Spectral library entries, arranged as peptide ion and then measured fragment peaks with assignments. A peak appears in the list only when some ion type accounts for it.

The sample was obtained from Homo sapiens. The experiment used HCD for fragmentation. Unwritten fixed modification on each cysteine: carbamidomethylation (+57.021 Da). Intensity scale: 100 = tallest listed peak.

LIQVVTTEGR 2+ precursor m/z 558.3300
pico 199.181 intens. 61 <a2>, pico 200.140 intens. 5 <int QV-CO>, pico 227.176 intens. 33 <b2>, pico 228.134 intens. 6 <int QV>, pico 232.140 intens. 8 <y2>
pico 242.151 intens. 6 <int IQ>, pico 327.204 intens. 4 <int QVV>, pico 331.678 intens. 4 <y6 2+>, pico 355.234 intens. 59 <b3>, pico 361.183 intens. 7 <y3>
pico 436.235 intens. 60 <y8-H2O 2+>, pico 440.285 intens. 4 <int IQVV>, pico 445.241 intens. 25 <y8 2+>, pico 454.301 intens. 31 <b4>, pico 462.235 intens. 27 <y4>
pico 501.786 intens. 5 <y9 2+>, pico 553.371 intens. 6 <b5>, pico 563.280 intens. 77 <y5>, pico 662.348 intens. 100 <y6>, pico 761.415 intens. 83 <y7>
pico 889.475 intens. 86 <y8>
Confidence: probable

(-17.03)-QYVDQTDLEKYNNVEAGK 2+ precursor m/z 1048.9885
pico 101.071 intens. 13 <immonium Q>, pico 129.102 intens. 56 <y1-H2O>, pico 130.086 intens. 20 <y1-NH3>, pico 136.076 intens. 10 <immonium Y>, pico 147.113 intens. 34 <y1>
pico 186.124 intens. 22 <y2-H2O>, pico 204.134 intens. 79 <y2>, pico 215.103 intens. 18 <int VD>, pico 244.093 intens. 31 <int DQ>, pico 275.171 intens. 100 <y3>
pico 327.130 intens. 8 <int DQT-H2O>, pico 343.160 intens. 20 <int VDQ>, pico 345.140 intens. 16 <int DQT>, pico 346.177 intens. 19 <a3>, pico 374.171 intens. 45 <b3>
pico 386.203 intens. 29 <y4-H2O>, pico 404.214 intens. 64 <y4>, pico 460.166 intens. 19 <int DQTD>, pico 489.197 intens. 36 <b4>, pico 503.286 intens. 16 <y5>
pico 506.223 intens. 18 <int YVDQ>, pico 700.294 intens. 15 <b6-H2O>, pico 701.283 intens. 8 <b6-NH3>, pico 718.304 intens. 29 <b6>, pico 731.366 intens. 33 <y7>
pico 740.870 intens. 13 <y13 2+>, pico 795.895 intens. 8 <y14-H2O 2+>, pico 796.390 intens. 22 <y14-NH3 2+>, pico 797.855 intens. 9 <b13 2+>, pico 804.896 intens. 20 <y14 2+>
pico 815.317 intens. 14 <b7-H2O>, pico 833.328 intens. 16 <b7>, pico 847.390 intens. 8 <b14 2+>, pico 862.409 intens. 21 <y15 2+>, pico 877.410 intens. 10 <y8-NH3>
pico 894.431 intens. 50 <y8>, pico 946.416 intens. 8 <b8>, pico 1022.527 intens. 42 <y9>, pico 1040.485 intens. 27 <parent-NH3 2+>, pico 1134.544 intens. 9 <y10-NH3>
pico 1151.571 intens. 34 <y10>, pico 1264.652 intens. 26 <y11>, pico 1366.616 intens. 12 <b11>, pico 1379.680 intens. 32 <y12>, pico 1462.728 intens. 8 <y13-H2O>
pico 1463.703 intens. 10 <y13-NH3>, pico 1480.715 intens. 36 <y13>, pico 1594.702 intens. 13 <b13>
Confidence: secure